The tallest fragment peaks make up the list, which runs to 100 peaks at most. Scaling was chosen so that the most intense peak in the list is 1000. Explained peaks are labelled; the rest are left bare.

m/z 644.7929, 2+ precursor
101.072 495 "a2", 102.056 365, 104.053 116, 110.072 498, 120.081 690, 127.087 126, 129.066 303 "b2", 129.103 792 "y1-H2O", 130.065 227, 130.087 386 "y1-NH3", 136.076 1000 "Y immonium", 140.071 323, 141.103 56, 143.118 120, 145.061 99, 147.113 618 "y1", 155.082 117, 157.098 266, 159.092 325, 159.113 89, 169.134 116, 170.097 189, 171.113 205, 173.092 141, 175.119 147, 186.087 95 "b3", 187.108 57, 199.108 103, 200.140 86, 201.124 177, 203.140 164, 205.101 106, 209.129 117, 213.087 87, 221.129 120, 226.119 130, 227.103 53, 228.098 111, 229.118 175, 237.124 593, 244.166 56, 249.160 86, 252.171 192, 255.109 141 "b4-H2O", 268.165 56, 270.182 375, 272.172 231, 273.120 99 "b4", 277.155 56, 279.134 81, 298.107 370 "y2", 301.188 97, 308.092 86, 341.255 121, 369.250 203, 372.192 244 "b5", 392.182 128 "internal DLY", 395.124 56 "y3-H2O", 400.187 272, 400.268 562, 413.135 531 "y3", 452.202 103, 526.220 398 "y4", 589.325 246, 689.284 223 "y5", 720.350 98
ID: GAGSVDLYLDC[Trioxidation]K (90%)
Modifications: trioxidation on C11 | Bonds covered: 9 of 11 | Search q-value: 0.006 | From protein: Thrombospondin-4 (THBS4, F7E0P3) | Protein positions: 137-148 | Species: Equus caballus | Precursor neutral mass: 1287.571 Da | Order taken from the database: G1-A2, D6-L7

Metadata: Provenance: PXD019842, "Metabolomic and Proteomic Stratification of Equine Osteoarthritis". Sample organism: Equus caballus. Proteins were proteolysed with trypsin. Acquired on Q Exactive.